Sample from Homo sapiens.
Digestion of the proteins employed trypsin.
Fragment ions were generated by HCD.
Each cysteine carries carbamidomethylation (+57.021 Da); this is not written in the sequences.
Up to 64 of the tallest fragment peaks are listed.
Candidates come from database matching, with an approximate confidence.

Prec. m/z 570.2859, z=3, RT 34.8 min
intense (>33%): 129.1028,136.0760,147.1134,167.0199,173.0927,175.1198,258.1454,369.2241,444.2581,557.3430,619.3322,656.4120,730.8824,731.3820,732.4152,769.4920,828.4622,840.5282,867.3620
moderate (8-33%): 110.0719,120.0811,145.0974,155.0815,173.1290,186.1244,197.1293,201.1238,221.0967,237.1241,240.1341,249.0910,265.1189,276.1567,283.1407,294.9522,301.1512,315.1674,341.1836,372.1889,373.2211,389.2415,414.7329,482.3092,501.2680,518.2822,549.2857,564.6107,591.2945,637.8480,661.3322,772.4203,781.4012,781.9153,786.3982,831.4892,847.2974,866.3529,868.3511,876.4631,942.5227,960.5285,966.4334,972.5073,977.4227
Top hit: M(+15.99)TGEEGKEVITEIEK
Certainty: high
Could also be: none
Modifications: oxidation on M1
Share of listed intensity explained: 35%
Cleavages seen: 11 of 14
Source protein: Telomere-associated protein RIF1 (RIF1, Q5UIP0)
Taxon: Homo sapiens
Residues whose order the peaks leave open: G3-E4, E5-K7
Ion assignments: 147.1134 -> y1 +K, 276.1567 -> y2 +E, 389.2415 -> y3 +I, 518.2822 -> y4 +E, 619.3322 -> y5 +T, 732.4152 -> y6 +I, 831.4892 -> y7 +V, 960.5285 -> y8 +E, 637.8480 -> y11²⁺ +EGK, 730.8824 -> y13²⁺ +GE, 781.4012 -> y14²⁺ +T, 249.0910 -> b2 +M(+15.99)T, 977.4227 -> b9, 129.1028 -> y1-H2O, 258.1454 -> y2-H2O, 942.5227 -> y8-H2O, 221.0967 -> a2, 564.6107 -> prec-NH3³⁺, 315.1674 -> internal EGK, 731.3820 -> y13²⁺ iso1